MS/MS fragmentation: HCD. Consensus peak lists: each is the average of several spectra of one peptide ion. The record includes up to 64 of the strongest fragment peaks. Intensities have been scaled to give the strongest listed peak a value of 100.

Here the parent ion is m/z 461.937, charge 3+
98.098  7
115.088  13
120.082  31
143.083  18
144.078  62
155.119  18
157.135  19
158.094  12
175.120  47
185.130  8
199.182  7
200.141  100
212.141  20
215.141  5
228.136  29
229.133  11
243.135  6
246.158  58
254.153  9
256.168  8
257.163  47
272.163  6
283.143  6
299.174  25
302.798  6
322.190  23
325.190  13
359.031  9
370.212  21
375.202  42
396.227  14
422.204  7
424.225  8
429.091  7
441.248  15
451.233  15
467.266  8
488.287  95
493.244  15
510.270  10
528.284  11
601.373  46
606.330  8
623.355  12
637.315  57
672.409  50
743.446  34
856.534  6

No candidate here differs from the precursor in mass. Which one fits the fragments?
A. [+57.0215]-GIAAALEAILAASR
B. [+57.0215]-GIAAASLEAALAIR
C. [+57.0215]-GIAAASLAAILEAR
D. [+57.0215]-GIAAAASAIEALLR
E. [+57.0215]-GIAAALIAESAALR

It is C, [+57.0215]-GIAAASLAAILEAR. Matched b and y ions by option: 5 for A, 8 for B, 13 for C, 6 for D and 5 for E.

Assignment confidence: very high
Marked peaks: 200.141 a2 | 488.287 y4 | 246.158 y2 | 672.409 y6 | 175.120 y1 | 601.373 y5 | 375.202 y3 | 743.446 y7 | 228.136 b2 | 299.174 b3 | 370.212 b4 | 157.135 internal IA-CO | 143.083 internal AA | 441.248 b5 | 115.088 internal AA-CO | 623.355 b7-H2O | 158.094 y1-NH3 | 528.284 b6 | 229.133 y2-NH3 | 510.270 b6-H2O | 254.153 internal ASL-H2O | 185.130 internal IA | 256.168 internal IAA | 856.534 y8 | 272.163 internal ASL | 243.135 internal LE | 215.141 internal LE-CO